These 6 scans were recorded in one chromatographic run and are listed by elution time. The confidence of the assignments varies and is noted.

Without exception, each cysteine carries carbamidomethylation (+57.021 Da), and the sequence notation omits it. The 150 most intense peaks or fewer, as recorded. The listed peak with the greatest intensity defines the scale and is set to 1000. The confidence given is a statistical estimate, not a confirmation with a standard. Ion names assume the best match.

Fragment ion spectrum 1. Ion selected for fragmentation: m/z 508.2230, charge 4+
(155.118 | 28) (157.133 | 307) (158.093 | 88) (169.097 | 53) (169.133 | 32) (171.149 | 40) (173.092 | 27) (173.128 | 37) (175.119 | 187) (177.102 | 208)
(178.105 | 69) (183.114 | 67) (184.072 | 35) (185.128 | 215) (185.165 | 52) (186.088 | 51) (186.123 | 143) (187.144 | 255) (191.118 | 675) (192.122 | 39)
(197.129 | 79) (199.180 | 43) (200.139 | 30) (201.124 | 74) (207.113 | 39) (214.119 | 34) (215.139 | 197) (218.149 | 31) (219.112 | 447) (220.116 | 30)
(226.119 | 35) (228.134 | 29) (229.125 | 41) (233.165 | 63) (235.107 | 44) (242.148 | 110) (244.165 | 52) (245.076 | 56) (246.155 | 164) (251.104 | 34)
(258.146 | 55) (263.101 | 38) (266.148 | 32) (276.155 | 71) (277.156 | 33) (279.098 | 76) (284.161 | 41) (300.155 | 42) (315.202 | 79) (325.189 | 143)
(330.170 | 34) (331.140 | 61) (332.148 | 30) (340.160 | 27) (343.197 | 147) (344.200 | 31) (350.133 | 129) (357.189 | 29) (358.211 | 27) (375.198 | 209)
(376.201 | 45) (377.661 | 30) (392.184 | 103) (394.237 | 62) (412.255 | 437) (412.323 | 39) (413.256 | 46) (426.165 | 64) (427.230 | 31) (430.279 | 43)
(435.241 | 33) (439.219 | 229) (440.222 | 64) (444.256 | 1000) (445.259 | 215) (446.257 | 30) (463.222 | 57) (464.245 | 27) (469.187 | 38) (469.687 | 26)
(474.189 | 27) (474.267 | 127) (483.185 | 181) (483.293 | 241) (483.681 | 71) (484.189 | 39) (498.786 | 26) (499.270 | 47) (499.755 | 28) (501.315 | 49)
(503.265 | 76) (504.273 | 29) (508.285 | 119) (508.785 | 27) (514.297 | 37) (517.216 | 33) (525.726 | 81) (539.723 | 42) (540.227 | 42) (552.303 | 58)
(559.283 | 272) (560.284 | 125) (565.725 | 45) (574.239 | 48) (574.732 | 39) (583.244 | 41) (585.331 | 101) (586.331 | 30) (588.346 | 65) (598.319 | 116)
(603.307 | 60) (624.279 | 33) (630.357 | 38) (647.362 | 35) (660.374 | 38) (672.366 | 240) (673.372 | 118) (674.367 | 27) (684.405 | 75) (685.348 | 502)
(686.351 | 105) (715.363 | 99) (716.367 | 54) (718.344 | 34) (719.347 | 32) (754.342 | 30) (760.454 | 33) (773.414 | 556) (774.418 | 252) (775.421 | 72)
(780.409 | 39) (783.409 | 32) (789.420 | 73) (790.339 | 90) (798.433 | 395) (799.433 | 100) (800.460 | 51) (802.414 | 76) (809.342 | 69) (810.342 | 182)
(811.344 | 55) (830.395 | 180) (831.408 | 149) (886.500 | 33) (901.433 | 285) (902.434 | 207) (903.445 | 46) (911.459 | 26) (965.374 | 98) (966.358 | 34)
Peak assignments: no ion series assigned
Candidates: no confident match
Several fragments fit a peptide of similar m/z: GAITIDPATR [z=2] - 175.119 y1 | 242.148 b3 | 343.197 b4 | 444.256 y4 | 559.283 y5 | 672.366 y6 | 773.414 y7 | 886.500 y8

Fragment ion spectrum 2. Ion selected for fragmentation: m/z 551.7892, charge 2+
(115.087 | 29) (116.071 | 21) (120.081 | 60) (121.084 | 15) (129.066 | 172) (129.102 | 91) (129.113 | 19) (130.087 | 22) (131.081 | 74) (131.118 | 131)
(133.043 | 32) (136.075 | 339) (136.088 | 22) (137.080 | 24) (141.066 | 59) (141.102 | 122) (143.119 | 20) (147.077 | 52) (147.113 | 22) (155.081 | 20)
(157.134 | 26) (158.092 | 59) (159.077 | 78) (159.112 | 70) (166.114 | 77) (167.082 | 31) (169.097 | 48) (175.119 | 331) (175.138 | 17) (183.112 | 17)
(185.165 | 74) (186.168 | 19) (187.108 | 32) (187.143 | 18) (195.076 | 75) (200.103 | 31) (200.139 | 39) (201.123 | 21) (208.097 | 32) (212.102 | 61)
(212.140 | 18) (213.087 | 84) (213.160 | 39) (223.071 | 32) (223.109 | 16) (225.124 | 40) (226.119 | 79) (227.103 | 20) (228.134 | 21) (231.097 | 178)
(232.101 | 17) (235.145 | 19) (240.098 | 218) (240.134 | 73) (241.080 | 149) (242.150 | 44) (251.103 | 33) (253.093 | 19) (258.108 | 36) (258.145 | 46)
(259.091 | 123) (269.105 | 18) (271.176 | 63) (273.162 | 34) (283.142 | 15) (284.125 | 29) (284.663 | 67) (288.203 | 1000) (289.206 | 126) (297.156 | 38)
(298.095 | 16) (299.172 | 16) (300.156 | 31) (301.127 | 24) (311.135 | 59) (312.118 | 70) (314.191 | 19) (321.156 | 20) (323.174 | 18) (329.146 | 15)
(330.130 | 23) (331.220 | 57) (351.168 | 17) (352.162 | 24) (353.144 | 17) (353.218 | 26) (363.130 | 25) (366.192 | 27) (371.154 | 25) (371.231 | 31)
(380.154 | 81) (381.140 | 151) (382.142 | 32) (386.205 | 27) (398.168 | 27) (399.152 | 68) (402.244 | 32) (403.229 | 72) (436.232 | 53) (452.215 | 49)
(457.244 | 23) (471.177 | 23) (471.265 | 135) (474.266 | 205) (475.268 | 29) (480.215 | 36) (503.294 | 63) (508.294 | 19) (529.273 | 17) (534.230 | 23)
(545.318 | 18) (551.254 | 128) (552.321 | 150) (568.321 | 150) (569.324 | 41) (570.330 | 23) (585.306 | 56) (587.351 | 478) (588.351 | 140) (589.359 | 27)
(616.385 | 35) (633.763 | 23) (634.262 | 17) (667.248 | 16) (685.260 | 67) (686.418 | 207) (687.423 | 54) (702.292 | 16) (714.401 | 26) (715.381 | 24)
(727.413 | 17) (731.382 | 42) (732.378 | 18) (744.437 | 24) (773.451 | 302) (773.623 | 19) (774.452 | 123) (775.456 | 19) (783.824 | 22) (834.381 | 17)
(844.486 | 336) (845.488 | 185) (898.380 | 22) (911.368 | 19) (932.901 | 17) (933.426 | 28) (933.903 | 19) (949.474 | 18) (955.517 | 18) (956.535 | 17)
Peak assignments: no ion series assigned
Candidates: none found
Several fragments fit a peptide of similar m/z: EQASVIADIR [z=2] - 175.119 y1 | 258.108 b2 | 288.203 y2 | 329.146 b3 | 403.229 y3 | 474.266 y4 | 587.351 y5 | 686.418 y6 | 773.451 y7 | 844.486 y8

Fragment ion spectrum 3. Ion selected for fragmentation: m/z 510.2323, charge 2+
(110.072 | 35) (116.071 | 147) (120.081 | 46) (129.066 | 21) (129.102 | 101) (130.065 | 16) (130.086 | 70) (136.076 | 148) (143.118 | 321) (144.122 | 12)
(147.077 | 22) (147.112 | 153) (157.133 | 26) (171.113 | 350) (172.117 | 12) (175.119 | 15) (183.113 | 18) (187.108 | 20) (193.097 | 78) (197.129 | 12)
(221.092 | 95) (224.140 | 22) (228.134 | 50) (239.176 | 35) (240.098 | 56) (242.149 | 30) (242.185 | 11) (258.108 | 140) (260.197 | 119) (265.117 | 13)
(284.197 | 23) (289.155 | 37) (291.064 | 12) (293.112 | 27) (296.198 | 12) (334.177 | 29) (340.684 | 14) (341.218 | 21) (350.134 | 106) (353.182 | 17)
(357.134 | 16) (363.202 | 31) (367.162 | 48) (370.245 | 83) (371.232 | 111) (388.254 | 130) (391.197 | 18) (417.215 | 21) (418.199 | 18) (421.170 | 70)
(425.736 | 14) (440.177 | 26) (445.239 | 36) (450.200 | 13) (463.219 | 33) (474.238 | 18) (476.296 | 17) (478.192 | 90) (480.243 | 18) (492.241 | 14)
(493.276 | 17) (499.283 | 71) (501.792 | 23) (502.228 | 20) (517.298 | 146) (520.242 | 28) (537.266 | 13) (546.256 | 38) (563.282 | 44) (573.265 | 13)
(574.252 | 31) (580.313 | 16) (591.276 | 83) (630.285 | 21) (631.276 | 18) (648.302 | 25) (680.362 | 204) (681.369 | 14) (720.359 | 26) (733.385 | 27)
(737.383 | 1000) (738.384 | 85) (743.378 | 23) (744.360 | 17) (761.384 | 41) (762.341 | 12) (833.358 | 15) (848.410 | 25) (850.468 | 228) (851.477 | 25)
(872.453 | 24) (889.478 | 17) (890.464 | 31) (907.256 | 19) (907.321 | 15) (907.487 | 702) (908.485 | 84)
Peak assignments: no ion series assigned
Candidates: unknown

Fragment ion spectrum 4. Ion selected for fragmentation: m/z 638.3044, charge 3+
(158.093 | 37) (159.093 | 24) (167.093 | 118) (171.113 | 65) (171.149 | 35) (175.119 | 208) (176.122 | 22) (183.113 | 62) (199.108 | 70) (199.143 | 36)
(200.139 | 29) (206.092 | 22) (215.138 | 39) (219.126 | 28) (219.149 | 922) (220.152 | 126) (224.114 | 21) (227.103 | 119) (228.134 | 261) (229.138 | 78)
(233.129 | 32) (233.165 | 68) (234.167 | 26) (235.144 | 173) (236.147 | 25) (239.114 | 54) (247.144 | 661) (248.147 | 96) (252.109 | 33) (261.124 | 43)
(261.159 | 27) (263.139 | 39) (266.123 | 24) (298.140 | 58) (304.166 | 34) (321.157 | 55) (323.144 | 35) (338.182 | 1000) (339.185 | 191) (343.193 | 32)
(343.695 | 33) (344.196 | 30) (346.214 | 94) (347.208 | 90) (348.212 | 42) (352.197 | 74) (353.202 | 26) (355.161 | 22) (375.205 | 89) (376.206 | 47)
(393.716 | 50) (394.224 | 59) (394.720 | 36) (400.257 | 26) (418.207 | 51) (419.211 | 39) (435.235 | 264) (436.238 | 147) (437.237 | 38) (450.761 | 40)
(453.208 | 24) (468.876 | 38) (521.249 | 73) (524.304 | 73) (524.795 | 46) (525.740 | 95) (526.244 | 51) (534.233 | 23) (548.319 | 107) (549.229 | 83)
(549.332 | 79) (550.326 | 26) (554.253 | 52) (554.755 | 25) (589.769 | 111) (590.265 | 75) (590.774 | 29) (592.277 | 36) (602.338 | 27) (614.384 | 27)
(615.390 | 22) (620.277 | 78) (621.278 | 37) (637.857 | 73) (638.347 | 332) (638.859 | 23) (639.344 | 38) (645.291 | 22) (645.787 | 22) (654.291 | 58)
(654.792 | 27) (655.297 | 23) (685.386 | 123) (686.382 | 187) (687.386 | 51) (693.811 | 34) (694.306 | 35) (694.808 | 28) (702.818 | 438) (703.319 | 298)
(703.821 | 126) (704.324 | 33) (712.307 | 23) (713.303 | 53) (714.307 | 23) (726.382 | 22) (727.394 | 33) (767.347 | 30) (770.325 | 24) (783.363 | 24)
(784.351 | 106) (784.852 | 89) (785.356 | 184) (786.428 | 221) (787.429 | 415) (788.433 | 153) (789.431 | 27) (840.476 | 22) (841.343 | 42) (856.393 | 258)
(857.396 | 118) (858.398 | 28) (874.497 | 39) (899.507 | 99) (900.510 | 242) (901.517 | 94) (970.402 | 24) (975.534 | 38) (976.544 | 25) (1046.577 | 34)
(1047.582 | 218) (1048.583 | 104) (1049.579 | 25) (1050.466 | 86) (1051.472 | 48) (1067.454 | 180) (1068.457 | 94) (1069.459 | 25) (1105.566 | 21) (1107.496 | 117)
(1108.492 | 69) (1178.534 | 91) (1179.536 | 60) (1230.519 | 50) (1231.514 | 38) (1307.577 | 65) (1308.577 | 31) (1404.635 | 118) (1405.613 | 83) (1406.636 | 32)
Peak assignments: no ion series assigned
Candidates: unidentified

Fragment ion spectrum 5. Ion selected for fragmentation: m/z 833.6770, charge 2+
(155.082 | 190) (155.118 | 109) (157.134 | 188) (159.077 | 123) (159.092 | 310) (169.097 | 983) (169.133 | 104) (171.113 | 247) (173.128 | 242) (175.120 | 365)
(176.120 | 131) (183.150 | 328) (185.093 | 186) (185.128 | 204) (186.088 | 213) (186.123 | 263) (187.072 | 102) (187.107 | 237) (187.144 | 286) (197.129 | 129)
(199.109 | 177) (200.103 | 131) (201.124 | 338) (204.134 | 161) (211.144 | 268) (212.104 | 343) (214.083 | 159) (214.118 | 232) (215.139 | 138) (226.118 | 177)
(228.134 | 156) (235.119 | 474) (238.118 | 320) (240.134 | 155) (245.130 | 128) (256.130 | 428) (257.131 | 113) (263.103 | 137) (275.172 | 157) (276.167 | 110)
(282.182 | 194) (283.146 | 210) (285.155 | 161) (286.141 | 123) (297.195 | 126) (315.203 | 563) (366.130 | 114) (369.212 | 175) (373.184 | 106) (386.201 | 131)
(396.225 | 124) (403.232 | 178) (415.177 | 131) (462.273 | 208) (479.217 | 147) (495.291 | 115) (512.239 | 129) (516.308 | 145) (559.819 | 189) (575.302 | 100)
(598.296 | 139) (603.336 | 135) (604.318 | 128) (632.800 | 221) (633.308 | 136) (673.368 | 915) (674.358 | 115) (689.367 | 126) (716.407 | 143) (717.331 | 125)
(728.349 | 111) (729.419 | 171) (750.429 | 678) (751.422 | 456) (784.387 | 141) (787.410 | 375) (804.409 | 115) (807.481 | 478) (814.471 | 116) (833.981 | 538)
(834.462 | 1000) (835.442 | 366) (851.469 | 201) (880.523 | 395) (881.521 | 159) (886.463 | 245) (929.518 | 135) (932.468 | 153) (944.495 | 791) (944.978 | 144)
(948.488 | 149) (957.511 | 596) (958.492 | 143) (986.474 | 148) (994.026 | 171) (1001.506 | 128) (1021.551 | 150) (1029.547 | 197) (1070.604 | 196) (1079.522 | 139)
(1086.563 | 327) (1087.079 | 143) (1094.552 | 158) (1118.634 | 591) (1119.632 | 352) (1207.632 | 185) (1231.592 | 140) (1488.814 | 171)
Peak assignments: no ion series assigned
Candidates: unidentified

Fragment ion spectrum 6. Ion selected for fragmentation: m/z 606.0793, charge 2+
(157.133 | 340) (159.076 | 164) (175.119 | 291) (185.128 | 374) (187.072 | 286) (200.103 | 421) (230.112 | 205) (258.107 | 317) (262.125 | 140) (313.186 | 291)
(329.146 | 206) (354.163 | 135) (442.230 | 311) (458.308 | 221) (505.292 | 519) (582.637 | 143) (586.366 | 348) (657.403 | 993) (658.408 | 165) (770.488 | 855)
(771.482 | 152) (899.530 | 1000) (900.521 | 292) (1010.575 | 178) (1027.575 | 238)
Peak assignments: no ion series assigned
Candidates: unassigned

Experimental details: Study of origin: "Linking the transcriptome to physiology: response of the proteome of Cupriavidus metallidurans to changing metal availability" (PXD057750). Species of origin: Cupriavidus metallidurans CH34. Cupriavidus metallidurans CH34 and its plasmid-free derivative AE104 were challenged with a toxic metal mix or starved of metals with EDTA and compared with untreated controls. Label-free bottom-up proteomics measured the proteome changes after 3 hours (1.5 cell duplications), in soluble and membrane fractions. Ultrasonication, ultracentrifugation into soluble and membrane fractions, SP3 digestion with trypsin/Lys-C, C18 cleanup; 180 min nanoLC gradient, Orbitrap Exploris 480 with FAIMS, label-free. Experimental condition: medium: Tris-buffered mineral salt medium with sodium gluconate. Peptides were produced with trypsin as the protease. MS/MS on Orbitrap Exploris 480, fragmentation by HCD.